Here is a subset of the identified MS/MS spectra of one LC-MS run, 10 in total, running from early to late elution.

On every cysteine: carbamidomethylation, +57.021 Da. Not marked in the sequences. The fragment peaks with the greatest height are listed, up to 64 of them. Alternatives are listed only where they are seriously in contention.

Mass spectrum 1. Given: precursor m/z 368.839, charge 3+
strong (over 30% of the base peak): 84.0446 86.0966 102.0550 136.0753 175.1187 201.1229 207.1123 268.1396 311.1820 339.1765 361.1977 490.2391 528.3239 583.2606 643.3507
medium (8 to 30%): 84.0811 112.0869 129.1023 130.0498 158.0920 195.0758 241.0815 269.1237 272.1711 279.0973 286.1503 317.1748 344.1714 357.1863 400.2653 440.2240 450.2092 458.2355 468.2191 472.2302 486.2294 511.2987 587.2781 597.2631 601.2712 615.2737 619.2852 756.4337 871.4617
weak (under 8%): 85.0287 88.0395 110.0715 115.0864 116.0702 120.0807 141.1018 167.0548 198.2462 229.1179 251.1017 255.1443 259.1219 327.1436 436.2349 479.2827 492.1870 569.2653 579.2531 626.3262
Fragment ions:
175.1187 y1
361.1977 y2
490.2391 y3
619.2852 y4
286.1503 b2
357.1863 b3
486.2294 b4
615.2737 b5
158.0920 y1-NH3
344.1714 y2-NH3
472.2302 y3-H2O
601.2712 y4-H2O
268.1396 b2-H2O
269.1237 b2-NH3
339.1765 b3-H2O
468.2191 b4-H2O
597.2631 b5-H2O
102.0550 a1
458.2355 a4
587.2781 a5
84.0446 immonium E-H2O
112.0869 immonium R-NH3
Candidate: ERAEEEWR (0.99)
Chemical formula: C46H69N15O17 | Theoretical neutral mass: 1103.4996 Da

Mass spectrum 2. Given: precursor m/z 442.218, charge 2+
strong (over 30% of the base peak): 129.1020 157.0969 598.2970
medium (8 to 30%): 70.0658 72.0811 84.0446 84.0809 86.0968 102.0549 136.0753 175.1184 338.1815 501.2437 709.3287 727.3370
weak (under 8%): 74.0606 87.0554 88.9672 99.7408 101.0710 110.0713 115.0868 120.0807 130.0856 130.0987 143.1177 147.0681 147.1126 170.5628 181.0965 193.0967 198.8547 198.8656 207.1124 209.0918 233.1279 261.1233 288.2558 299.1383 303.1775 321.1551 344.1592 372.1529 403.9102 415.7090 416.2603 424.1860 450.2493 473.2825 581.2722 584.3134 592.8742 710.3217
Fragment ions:
175.1184 y1
338.1815 y2
501.2437 y3
598.2970 y4
727.3370 y5
157.0969 b2
321.1551 y2-NH3
581.2722 y4-NH3
129.1020 a2
233.1279 internal-PY-CO
261.1233 internal-PY
424.1860 internal-PYY
70.0658 immonium P
72.0811 immonium V
84.0446 immonium E-H2O
102.0549 immonium E
136.0753 immonium Y
Candidate: GVEPYYR (0.99)
Chemical formula: C41H58N10O12 | Theoretical neutral mass: 882.4236 Da

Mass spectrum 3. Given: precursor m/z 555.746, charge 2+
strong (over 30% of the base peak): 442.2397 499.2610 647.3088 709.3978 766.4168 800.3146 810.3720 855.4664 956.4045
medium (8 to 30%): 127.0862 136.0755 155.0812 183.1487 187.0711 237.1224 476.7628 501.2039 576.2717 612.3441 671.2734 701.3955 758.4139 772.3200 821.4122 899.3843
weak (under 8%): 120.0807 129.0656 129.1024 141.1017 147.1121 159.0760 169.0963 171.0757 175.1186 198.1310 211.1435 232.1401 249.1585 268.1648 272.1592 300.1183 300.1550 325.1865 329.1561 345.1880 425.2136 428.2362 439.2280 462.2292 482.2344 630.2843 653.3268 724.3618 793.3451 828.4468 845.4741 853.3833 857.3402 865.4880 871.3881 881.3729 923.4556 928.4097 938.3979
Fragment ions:
175.1186 y1
439.2280 y3
653.3268 y5
724.3618 y6
821.4122 y7
136.0755 immonium Y
Candidate: ECPAVDYTR (0.90)
Chemical formula: C46H71N13O17S | Theoretical neutral mass: 1109.4812 Da
Further peaks fit a co-eluting peptide: DAIYANTEGR [z=2] - b2 187.0711, y2 232.1401, b3 300.1550, y4 462.2292, y5 576.2717, y6 647.3088, y7 810.3720, y8 923.4556

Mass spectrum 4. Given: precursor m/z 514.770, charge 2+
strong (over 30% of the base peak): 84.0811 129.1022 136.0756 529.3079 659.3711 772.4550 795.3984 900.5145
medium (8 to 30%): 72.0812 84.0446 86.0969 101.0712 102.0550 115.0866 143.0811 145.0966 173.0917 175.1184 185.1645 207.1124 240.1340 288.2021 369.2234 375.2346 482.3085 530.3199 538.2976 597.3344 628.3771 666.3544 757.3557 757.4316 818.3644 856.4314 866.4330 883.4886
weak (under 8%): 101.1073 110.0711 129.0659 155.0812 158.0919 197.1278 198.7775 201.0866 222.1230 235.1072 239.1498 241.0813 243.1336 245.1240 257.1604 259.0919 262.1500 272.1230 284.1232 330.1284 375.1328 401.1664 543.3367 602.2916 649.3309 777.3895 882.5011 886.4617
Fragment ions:
175.1184 y1
262.1500 y2
375.2346 y3
529.3079 y5
628.3771 y6
886.4617 y8
143.0811 b2
272.1230 b3
401.1664 b4
158.0919 y1-NH3
245.1240 y2-NH3
115.0866 a2
330.1284 internal-AEE
72.0812 immonium V
84.0446 immonium E-H2O
86.0969 immonium L/I
102.0550 immonium E
Candidate: AAEEVPGISR (0.99)
Chemical formula: C43H73N13O16 | Theoretical neutral mass: 1027.5298 Da
Further peaks fit a co-eluting peptide: TAVCDIPPR [z=2] - b2 173.0917, y3 369.2234, y4 482.3085, y5 597.3344, b7 757.3557, y7 856.4314

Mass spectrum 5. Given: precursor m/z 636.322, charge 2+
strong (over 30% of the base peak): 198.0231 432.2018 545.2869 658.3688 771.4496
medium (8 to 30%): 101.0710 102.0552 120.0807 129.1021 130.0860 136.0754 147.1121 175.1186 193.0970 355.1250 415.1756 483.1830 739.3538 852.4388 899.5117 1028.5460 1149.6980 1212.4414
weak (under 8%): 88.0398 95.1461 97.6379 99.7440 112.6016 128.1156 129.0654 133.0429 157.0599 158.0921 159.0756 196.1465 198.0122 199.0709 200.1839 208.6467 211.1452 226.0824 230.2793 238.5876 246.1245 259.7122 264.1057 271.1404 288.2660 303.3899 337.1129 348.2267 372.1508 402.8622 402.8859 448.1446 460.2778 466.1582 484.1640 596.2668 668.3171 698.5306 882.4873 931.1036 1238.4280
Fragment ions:
175.1186 y1
432.2018 y3
545.2869 y4
658.3688 y5
771.4496 y6
899.5117 y7
1028.5460 y8
158.0921 y1-NH3
415.1756 y3-NH3
882.4873 y7-NH3
226.0824 b2-H2O
355.1250 b3-H2O
483.1830 b4-H2O
484.1640 b4-NH3
596.2668 b5-H2O
102.0552 a1
211.1452 internal-LP
372.1508 internal-NEQ
101.0710 immonium Q
133.0429 immonium C(cam)
Candidate: ENEQILLPCR (0.99)
Chemical formula: C53H90N16O18S | Theoretical neutral mass: 1270.6340 Da

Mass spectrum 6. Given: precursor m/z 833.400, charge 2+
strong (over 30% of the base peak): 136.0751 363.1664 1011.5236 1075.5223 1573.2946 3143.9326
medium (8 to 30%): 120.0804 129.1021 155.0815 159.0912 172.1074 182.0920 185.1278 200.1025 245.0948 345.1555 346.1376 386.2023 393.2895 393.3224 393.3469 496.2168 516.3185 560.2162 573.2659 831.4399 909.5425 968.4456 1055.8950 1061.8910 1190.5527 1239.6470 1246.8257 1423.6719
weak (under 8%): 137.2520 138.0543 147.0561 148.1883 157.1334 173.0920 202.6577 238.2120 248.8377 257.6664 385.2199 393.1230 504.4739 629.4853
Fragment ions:
516.3185 y4
831.4399 y6
1075.5223 y8
1190.5527 y9
200.1025 b2
363.1664 b3
129.1021 y1-H2O
385.2199 y3-H2O
386.2023 y3-NH3
1011.5236 y8-CH4SO
182.0920 b2-H2O
345.1555 b3-H2O
346.1376 b3-NH3
573.2659 b5-H2O
172.1074 a2
560.2162 internal-PM[Oxidation]WE
136.0751 immonium Y
159.0912 immonium W
Candidate: QAYLDPM[Oxidation]WEIQQK (0.99)
Chemical formula: C75H112N18O23S | Theoretical neutral mass: 1664.7868 Da

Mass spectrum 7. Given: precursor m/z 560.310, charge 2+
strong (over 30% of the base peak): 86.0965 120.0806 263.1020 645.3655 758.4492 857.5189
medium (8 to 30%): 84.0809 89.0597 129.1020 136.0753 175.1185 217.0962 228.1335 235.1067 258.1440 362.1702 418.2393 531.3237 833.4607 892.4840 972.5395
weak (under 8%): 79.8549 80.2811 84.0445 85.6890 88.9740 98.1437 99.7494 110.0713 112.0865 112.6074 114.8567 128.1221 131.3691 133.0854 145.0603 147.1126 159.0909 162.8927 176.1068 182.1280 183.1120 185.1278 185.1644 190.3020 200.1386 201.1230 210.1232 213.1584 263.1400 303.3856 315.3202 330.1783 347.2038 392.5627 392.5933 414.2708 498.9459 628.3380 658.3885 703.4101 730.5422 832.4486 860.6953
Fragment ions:
175.1185 y1
347.2038 y3
418.2393 y4
531.3237 y5
645.3655 y6
758.4492 y7
857.5189 y8
972.5395 y9
263.1020 b2
362.1702 b3
330.1783 y3-NH3
628.3380 y6-NH3
235.1067 a2
185.1278 internal-LA
185.1644 internal-VI-CO
200.1386 internal-IN-CO
213.1584 internal-VI
228.1335 internal-IN
86.0965 immonium L/I
112.0865 immonium R-NH3
120.0806 immonium F
Candidate: FDVINLAATR (0.99)
Chemical formula: C50H82N14O15 | Theoretical neutral mass: 1118.6084 Da

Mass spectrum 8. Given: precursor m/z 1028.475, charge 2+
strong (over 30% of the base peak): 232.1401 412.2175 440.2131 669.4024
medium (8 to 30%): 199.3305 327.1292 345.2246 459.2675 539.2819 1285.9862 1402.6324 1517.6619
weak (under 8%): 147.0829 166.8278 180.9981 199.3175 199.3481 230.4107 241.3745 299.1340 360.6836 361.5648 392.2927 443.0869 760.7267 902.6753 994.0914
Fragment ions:
232.1401 y2
345.2246 y3
459.2675 y4
669.4024 y6
1402.6324 y12
1517.6619 y13
327.1292 b4
440.2131 b5
539.2819 b6
299.1340 a4
412.2175 a5
Candidate: [Gln->pyro-Glu]-QTGGIVDSNQCEDPINIGR (0.90)
Chemical formula: C83H134N26O33S | Theoretical neutral mass: 2054.9327 Da

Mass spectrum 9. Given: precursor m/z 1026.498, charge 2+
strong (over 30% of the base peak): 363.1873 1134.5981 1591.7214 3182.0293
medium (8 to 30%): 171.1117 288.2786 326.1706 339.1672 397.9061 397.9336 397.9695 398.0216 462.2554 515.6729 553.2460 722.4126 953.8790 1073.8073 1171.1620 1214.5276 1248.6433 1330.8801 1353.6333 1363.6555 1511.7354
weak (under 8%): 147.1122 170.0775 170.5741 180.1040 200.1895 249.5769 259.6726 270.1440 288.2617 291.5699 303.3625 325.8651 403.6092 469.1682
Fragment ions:
147.1122 y1
363.1873 y3
462.2554 y4
722.4126 y6
1134.5981 y10
1248.6433 y11
1363.6555 y12
270.1440 b3
339.1672 b4-H2O
171.1117 a2
Candidate: TPASANFDNPDSLFLVSEK (0.90)
Chemical formula: C91H138N22O32 | Theoretical neutral mass: 2050.9848 Da

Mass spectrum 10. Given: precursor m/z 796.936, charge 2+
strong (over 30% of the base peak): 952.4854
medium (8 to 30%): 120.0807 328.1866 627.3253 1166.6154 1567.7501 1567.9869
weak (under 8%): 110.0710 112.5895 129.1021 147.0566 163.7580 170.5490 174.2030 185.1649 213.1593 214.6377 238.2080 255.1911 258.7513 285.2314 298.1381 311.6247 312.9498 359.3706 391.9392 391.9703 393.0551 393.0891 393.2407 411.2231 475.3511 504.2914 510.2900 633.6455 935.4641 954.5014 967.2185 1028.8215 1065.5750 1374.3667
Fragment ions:
627.3253 y5
952.4854 y8
1065.5750 y9
1166.6154 y10
213.1593 b2
328.1866 b3
935.4641 y8-NH3
510.2900 b5-H2O
185.1649 a2
120.0807 immonium F
Candidate: IVDVTIPLDFFTGR (0.90)
Chemical formula: C75H117N17O21 | Theoretical neutral mass: 1591.8610 Da

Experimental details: Species sampled: Schistosoma mansoni. Dissected worm fragments were sonicated, denatured with RapiGest, reduced, alkylated and trypsin-digested; 700 ng of peptides per run were separated over a 90 min gradient on a Q Exactive HF in positive mode with Top16 DDA. Sample conditions: material: esophageal fragment of adult worm; time: adult, 45 days after mouse infection. Peptides were generated by digestion with trypsin. Data acquired on Q Exactive HF.